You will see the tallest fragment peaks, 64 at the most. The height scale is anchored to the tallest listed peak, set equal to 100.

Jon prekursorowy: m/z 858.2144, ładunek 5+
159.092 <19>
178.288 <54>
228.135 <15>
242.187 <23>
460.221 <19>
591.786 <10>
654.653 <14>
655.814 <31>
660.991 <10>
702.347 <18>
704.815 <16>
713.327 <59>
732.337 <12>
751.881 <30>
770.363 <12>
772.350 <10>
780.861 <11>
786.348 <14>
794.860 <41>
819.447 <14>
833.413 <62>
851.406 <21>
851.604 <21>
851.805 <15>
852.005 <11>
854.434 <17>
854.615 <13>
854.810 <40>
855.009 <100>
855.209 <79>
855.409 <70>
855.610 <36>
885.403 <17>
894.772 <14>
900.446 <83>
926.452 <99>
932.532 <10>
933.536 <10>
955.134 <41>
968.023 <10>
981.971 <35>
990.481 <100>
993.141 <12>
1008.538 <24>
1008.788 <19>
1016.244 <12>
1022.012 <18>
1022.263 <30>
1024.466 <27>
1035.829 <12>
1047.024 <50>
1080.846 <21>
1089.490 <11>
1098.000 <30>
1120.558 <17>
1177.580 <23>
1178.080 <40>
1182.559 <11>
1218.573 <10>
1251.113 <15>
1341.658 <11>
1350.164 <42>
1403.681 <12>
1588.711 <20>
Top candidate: INELAHAAM[Oxidation]TNQDYPTFNFLQWYVSEQHEEEKLFK - probable
Modifications: oxidation on M9
Theoretical neutral mass: 4286.0055 Da
Mass error: +7.0 ppm
Organism: Escherichia coli
Measured neutral mass: 4286.036 Da
Ion assignments:
  159.09 immonium W
  228.14 b2
  242.19 int(KL)
  460.22 int(PTFN)
  591.79 b11^2
  655.81 b12^2
  702.35 y11^2
  704.82 b13-NH3^2
  713.33 b13^2
  751.88 y12^2
  786.35 b14-NH3^2
  794.86 b14^2
  833.41 y13^2
  854.62 parent-H2O^5
  854.81 parent-NH3^5
  855.01 parent-NH3^5 M+1
  855.21 parent-NH3^5 M+2
  855.41 parent-NH3^5 M+3
  885.40 b16-NH3^2
  900.45 y21^3
  926.45 y14^2
  981.97 y15-NH3^2
  990.48 y15^2
  993.14 y23^3
  1024.47 b18^2
  1035.83 y24^3
  1047.02 y16^2
  1089.49 b19-NH3^2
  1098.00 b19^2
  1120.56 y17^2
  1177.58 y18^2
  1178.08 y18^2 M+1
  1182.56 b11
  1218.57 b21^2
  1251.11 y19^2
  1341.66 y21-NH3^2
  1350.16 y21^2
  1403.68 y11
  1588.71 b14

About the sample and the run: Species sampled: Escherichia coli. Experimental condition: fraction: peptide SEC fraction 5. Digestion was done with trypsin. Spectra from Orbitrap Fusion Lumos, fragmentation method HCD.